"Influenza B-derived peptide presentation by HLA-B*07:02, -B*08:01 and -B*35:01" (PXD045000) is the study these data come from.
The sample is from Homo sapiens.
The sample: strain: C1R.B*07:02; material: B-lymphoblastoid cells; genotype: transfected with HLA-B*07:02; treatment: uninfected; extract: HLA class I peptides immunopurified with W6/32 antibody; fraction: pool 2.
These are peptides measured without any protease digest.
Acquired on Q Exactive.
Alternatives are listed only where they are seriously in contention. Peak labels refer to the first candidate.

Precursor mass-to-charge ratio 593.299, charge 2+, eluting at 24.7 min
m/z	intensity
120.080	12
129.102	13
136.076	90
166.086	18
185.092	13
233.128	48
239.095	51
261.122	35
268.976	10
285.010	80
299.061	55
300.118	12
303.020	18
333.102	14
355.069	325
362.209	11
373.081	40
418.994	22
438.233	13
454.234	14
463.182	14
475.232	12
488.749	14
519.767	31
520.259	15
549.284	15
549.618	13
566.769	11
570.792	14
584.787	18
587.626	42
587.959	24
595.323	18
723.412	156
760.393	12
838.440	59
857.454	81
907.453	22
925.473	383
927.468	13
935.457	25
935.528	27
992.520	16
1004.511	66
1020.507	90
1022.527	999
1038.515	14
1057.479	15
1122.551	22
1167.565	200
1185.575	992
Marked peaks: 166.086 y1 | 595.323 y5 | 723.412 y6 | 362.209 y6++ | 838.440 y7 | 925.473 y8 | 1022.527 y9 | 261.122 b2 | 463.182 b4 | 1020.507 b9 | 907.453 y8-H2O | 454.234 y8-H2O++ | 1004.511 y9-H2O | 233.128 a2 | 992.520 a9 | 584.787 precursor-NH3++ | 185.092 int PS | 300.118 int PSD | 120.080 imm. F | 136.076 imm. Y
Potential peptides:
1. YPSDKRTTAF (0.99)
PTMs: none; Molecular formula: C53H80N14O17; Monoisotopic mass: 1184.5826 Da; Backbone bonds with an ion: 6 of 9; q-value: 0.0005; Taxon: Homo sapiens; Stretches of unproven order: R6-A9